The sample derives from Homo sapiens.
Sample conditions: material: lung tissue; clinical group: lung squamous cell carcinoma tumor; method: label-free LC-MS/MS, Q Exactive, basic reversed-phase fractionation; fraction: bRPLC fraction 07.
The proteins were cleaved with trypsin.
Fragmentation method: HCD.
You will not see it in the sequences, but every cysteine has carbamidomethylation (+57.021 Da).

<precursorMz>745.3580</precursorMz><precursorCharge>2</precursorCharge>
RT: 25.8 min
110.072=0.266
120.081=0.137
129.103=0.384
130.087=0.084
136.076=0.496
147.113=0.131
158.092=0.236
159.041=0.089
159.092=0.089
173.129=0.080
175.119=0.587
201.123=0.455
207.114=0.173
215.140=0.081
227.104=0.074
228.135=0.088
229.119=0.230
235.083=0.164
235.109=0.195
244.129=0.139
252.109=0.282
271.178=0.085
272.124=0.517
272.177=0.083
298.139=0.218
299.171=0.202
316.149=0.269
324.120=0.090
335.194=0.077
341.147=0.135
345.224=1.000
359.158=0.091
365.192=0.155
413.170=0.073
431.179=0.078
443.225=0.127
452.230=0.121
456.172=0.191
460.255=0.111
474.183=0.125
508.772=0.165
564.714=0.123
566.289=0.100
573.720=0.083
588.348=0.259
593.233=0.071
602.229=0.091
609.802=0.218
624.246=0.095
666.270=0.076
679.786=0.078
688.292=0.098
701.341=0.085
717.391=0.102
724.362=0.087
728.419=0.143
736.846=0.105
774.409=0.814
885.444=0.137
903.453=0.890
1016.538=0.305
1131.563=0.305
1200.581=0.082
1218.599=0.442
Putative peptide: (+43.01)-DISDIEGEKDGIR
Assignment confidence: 0.99
Formula: C60H100N18O26 | Calculated monoisotopic mass: 1488.7056 Da | Explained intensity: 66% | Cleavages seen: 11 of 12 | From protein: Hexokinase-2 (HK2, P52789) | Neutral mass: 1488.701 Da | Order taken from the database: G11-I12
Fragment assignments:
  345.224 y3
  903.453 y8
  774.409 y7
  175.119 y1
  272.124 b2
  201.123 IS internal
  1218.599 y11
  1016.538 y9
  1131.563 y10
  316.149 ISD internal
  588.348 y5
  158.092 y1-17
  229.119 DI internal
  298.139 ISD-18 internal
  609.802 y11^2+
  456.172 b4-18
  508.772 y9^2+
  244.129 a2
  885.444 y8-18
  341.147 b3-18
  443.225 y4-17
  474.183 b4
  452.230 y8^2+
  460.255 y4
  736.846 prec-17^2+
  717.391 y6
  566.289 y10^2+
  359.158 b3
  159.041 b1
  271.178 y2-17
  1200.581 y11-18
  173.129 IS-28 internal